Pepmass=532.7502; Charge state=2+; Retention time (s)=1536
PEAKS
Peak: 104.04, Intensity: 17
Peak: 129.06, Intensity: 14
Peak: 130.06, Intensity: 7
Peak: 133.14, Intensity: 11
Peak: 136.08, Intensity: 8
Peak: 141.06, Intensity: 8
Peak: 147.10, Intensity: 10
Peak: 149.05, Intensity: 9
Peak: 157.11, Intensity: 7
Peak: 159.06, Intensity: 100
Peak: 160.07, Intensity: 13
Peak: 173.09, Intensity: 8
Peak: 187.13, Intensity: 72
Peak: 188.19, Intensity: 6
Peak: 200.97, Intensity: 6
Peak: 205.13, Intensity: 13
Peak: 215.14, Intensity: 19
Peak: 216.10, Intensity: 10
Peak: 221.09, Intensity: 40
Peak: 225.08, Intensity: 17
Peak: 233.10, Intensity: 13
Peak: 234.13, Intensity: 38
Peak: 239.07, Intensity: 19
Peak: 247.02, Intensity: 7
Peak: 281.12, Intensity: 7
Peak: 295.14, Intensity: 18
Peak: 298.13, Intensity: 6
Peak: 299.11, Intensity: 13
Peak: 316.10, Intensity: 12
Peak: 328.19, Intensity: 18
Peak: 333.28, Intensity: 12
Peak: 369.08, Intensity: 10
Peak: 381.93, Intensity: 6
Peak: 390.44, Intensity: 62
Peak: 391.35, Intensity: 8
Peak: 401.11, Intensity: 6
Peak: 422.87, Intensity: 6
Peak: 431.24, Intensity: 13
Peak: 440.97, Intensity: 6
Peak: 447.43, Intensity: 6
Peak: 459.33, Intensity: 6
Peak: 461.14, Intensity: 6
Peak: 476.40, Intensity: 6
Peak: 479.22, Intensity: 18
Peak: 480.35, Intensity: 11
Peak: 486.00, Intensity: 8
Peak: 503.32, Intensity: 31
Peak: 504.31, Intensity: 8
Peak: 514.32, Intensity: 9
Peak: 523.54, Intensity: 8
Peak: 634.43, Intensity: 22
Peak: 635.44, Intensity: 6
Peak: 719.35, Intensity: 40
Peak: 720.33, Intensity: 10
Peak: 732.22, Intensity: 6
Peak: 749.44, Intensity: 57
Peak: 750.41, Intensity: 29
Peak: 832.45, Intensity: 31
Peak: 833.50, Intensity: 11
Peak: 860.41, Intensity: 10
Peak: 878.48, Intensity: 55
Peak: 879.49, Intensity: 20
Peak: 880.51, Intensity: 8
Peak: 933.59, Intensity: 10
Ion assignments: 147.10 y1 +K | 234.13 y2 +S | 333.28 y3 +V | 390.44 y4 +G | 503.32 y5 +L | 634.43 y6 +M | 749.44 y7 +D | 878.48 y8 +E | 187.13 b2 +DA | 316.10 b3 +E | 431.24 b4 +D | 732.22 b7 +MLG | 129.06 y1-H2O | 298.13 b3-H2O | 159.06 a2 | 104.04 imm M | 391.35 y4 isotope | 504.31 y5 isotope | 635.44 y6 isotope | 750.41 y7 isotope | 879.49 y8 isotope
Shortlist:
#1 DAEDMLGVSK [very high]
Calculated mass: 1063.4856 Da
Bonds covered: 8 of 9
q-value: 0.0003
Species: Ruminiclostridium cellulolyticum
Measured neutral mass: 1063.486 Da
Stretches of unproven order: D1-A2

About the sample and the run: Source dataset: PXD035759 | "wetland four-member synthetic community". Cell pellets lysed in SDS/DTT buffer at 60 °C, TCA/acetone precipitation, filter-aided sample preparation with Trypsin/LysC digestion; 2D-LC-MS/MS, label-free, on an Orbitrap instrument. Sample details: organism: Ruminiclostridium cellulolyticum + Desulfovibrio vulgaris + Methanospirillum hungatei + Methanosaeta concilii; strain: H10 + Hildenborough + JF-1 + GP6; material: cells (quad-culture cell pellet); medium: modified VM medium with 10 g/L cellulose. Protein digestion was performed with trypsin. Acquisition: HCD on LTQ Orbitrap Elite. Fragments were measured at unit resolution, so match them within 0.5 m/z.